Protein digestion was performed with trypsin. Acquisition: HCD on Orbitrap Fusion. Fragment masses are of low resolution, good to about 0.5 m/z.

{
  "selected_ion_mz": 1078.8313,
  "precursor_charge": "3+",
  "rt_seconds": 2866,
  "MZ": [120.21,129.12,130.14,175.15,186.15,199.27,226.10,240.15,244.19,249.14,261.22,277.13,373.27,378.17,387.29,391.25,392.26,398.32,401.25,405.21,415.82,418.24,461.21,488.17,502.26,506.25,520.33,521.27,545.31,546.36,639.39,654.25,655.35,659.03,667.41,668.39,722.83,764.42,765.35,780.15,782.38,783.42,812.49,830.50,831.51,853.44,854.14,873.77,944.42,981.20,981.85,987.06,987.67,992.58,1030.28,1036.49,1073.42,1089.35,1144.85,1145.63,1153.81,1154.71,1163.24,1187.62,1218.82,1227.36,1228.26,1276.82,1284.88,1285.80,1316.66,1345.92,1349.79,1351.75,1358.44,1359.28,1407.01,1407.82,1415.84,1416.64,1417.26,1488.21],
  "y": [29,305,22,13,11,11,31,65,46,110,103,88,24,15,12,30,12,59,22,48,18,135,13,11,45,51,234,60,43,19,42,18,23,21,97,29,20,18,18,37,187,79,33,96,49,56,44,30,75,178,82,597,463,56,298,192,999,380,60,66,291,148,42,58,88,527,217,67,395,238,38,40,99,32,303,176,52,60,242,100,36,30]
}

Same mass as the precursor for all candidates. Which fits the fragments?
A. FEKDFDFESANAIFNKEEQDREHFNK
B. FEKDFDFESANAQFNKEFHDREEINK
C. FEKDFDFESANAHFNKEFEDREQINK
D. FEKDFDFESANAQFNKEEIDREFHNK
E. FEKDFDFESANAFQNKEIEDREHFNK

D, sequence FEKDFDFESANAQFNKEEIDREFHNK.

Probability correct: 99%
Annotation: y24 3+ at 987.06; y20 2+ at 1227.36; y21 2+ at 1284.88; y18 2+ or b18 2+ at 1089.35; y1-H2O at 129.12; y22 2+ at 1358.44; b25 3+ or y25 3+ at 1030.28; y19 2+ at 1153.81; y23 2+ at 1415.84; b4 at 520.33; y17-H2O 2+ at 1036.49; b6 at 782.38; y24-H2O 3+ or y24-NH3 3+ at 981.20; a2 at 249.14; y2 at 261.22; b5 at 667.41; y6 at 830.50; b2 at 277.13; b6 13C at 783.42; b4 13C at 521.27; y3 at 398.32; y9 at 1187.62; y13 2+ at 853.44; y6 13C at 831.51; b3 at 405.21; y2-NH3 at 244.19; b4-H2O at 502.26; y4 at 545.31; a5 at 639.39; b22 2+ at 1345.92; y10 at 1316.66; y12 2+ at 780.15; y6-H2O at 812.49; b5 13C at 668.39; y10 2+ at 659.03; y4 13C at 546.36